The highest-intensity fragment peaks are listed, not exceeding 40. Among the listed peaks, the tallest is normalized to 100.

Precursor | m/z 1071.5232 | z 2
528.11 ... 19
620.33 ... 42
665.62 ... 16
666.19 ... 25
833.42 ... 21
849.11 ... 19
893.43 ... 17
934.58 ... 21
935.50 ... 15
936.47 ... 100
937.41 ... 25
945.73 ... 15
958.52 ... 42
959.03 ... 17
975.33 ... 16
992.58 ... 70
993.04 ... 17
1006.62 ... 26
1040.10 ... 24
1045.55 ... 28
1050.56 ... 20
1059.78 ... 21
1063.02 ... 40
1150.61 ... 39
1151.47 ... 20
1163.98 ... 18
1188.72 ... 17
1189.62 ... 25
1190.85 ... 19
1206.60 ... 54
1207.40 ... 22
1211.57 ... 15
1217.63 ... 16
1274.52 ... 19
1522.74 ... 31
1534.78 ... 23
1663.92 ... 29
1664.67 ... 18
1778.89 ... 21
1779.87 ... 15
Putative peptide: LIHDENGNVTISNDGATLMK (90%)
Modified residues: none
Theoretical neutral mass: 2141.0423 Da
Precursor error: -4.9 ppm
Matched intensity: 60%
Backbone bonds with an ion: 8 of 19
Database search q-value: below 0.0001
Protein match: T-complex protein 1 subunit eta (AB1Y20_012104, A0AB34IPZ6)
Residues: 54-73
Residues whose order the peaks leave open: N6-N8, T10-I11, S12-D14, G15-K20
Assignments: 936.47 y9; 992.58 b9; 1206.60 b11; 958.52 y18++; 620.33 y6; 1063.02 precursor-H2O++; 1150.61 y11; 1522.74 b14; 1663.92 y16; 1189.62 b11-NH3; 937.41 y9 isotope; 1534.78 y15; 1207.40 b11 isotope; 1778.89 y17; 1151.47 y11 isotope; 893.43 b8; 1188.72 b11-H2O; 1779.87 y17 isotope

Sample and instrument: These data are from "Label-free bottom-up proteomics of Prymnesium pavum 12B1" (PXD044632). Species: Prymnesium parvum. Sample details: strain: 12B1; material: lyophilized cell pellet; extract: tryptic peptides (urea/SDS lysate). Digestion protease: trypsin. Fragment spectra were generated by CID and measured on Orbitrap Fusion. Fragment tolerance: 0.5 m/z.